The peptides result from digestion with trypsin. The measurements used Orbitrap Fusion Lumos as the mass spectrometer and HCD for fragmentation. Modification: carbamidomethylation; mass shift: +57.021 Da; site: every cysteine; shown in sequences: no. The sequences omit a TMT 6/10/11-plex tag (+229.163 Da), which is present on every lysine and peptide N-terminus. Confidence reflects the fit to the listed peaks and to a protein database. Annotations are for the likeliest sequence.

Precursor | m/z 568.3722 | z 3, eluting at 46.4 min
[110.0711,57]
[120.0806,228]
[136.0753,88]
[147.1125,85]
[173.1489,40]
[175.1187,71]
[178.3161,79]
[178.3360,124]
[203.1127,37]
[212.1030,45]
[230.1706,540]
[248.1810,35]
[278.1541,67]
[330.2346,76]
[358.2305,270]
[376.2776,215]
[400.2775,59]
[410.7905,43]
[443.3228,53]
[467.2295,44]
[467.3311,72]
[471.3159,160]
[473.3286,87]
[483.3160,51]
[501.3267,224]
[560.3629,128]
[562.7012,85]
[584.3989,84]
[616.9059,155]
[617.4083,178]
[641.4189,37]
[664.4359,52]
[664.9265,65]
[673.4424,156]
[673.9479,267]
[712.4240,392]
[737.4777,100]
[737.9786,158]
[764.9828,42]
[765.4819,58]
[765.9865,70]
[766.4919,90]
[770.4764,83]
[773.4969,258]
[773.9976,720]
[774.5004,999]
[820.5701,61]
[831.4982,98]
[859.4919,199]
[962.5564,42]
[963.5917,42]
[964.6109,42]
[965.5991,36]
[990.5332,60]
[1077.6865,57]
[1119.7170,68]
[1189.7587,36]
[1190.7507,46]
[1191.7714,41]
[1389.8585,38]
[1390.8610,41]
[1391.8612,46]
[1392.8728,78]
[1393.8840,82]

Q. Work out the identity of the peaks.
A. 230.1706 is cleaved tag, 358.2305 is b1, 376.2776 is y1, 617.4083 is y7(2+) 13C, 471.3159 is b2, 673.4424 is y8(2+), 616.9059 is y7(2+), 560.3629 is y6(2+), 562.7012 is p-NH3(3+), 584.3989 is b3, 330.2346 is a1, 467.3311 is y4(2+), 1119.7170 is y6, 820.5701 is y3, 443.3228 is a2, 664.4359 is y8-H2O(2+), 410.7905 is y3(2+), 641.4189 is b4

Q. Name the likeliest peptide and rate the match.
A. QIIGEISKK
Chance of being right: 0.99
Next best: n/a

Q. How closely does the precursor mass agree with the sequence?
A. m/z calculated: 568.3727. Resulting error: -0.8 ppm.

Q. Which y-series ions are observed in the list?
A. y1, y3, y4, y6, y7 and y8.

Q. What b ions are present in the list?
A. b1, b2, b3 and b4.

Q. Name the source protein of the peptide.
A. Pre-mRNA-splicing factor ISY1 homolog (ISY1, Q9ULR0), residues 48 to 56.